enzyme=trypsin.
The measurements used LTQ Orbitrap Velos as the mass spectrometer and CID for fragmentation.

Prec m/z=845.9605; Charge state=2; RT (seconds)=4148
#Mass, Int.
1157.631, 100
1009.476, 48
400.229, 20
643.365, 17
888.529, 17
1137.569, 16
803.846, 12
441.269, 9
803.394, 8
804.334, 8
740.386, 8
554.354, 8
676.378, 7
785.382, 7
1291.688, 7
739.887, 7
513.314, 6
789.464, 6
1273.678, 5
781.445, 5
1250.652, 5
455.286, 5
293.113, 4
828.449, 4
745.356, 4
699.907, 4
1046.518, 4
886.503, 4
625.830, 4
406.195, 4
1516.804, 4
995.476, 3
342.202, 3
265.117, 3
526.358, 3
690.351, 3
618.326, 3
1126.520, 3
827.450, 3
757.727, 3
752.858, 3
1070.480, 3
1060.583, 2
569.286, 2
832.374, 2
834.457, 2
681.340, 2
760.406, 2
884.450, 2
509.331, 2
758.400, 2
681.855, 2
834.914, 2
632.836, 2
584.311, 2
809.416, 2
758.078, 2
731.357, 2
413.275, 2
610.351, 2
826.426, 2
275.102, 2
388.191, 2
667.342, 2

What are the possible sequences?
1. EYLKPGDVIYIPQR	confident

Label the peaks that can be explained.
265.117 = a2, 275.102 = b2-H2O, 293.113 = b2, 388.191 = b3-H2O, 400.229 = y3, 406.195 = b3, 513.314 = y4, 643.365 = y11 2+, 676.378 = y5, 699.907 = y12 2+, 781.445 = y13 2+, 785.382 = b7-H2O, 789.464 = y6, 803.394 = b7, 884.450 = b8-H2O, 888.529 = y7, 1060.583 = y9, 1157.631 = y10, 1273.678 = b11-H2O, 1291.688 = b11, 1516.804 = b13

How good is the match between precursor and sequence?
Theoretical m/z 845.9618; mass error -1.5 ppm.

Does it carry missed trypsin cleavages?
No.

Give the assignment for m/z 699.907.
The m/z 699.907 peak is y12 2+, meaning the last 12 residues (LKPGDVIYIPQR), charge 2+.